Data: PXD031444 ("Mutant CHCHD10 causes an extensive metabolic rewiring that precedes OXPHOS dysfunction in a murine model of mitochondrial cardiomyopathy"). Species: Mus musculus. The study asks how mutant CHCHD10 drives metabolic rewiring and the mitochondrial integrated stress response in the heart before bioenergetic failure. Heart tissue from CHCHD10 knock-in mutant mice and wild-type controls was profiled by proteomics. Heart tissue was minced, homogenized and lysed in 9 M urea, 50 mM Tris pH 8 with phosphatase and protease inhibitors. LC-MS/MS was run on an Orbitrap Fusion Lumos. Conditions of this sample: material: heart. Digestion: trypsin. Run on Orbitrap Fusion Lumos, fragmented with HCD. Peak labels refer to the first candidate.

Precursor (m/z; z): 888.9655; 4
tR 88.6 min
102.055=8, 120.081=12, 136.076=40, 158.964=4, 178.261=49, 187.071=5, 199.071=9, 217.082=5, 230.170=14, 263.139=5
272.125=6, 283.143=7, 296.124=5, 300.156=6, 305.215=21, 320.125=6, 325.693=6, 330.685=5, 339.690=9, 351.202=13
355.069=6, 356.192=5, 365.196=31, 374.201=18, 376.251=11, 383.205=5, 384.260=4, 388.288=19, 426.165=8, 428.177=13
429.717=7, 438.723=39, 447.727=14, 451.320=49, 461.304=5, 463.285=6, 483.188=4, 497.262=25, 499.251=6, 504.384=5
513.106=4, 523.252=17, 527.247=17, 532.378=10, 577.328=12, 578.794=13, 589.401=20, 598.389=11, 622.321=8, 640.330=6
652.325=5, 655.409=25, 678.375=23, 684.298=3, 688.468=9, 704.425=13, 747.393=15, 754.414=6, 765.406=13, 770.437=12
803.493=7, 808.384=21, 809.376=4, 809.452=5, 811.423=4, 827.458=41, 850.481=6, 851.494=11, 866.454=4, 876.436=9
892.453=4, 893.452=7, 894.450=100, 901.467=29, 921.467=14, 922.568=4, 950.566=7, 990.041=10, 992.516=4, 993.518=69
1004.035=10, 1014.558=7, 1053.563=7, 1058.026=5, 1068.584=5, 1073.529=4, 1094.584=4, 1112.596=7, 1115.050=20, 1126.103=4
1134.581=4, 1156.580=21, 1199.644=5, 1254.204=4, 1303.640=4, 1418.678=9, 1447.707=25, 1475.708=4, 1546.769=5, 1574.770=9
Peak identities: 102.055 immonium E; 120.081 immonium F; 136.076 immonium Y; 272.125 int. DGV; 300.156 int. LGE; 305.215 tag ion; 320.125 int. FDG; 426.165 int. YFD; 428.177 int. PSEN; 451.320 y1; 483.188 int. YFDG; 527.247 int. PSENV; 589.401 int. GVK[TMTpro]; 598.389 y2; 640.330 int. PSENVL; 655.409 y3; 688.468 int. GVK[TMTpro]V; 704.425 int. DGVK[TMTpro]; 770.437 y4; 809.452 y5-18; 827.458 y5; 892.453 b14-18(2+); 901.467 b14(2+); 993.518 b16(2+); 1058.026 b17(2+); 1094.584 y8-18; 1112.596 y8; 1115.050 b18(2+)
Match: ASNTSEVYFDGVK[TMTpro]VPSENVLGEVGDGFK[TMTpro] (90%)
Modifications: a TMTpro tag on K13 and a TMTpro tag on K28; Calculated mass: 3551.8281 Da; Precursor error: +1.4 ppm; Explained intensity: 37%; Bonds covered: 10 of 27; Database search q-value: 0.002; Protein match: Very long-chain specific acyl-CoA dehydrogenase, mitochondrial (Acadvl, P50544); Measured neutral mass: 3551.833 Da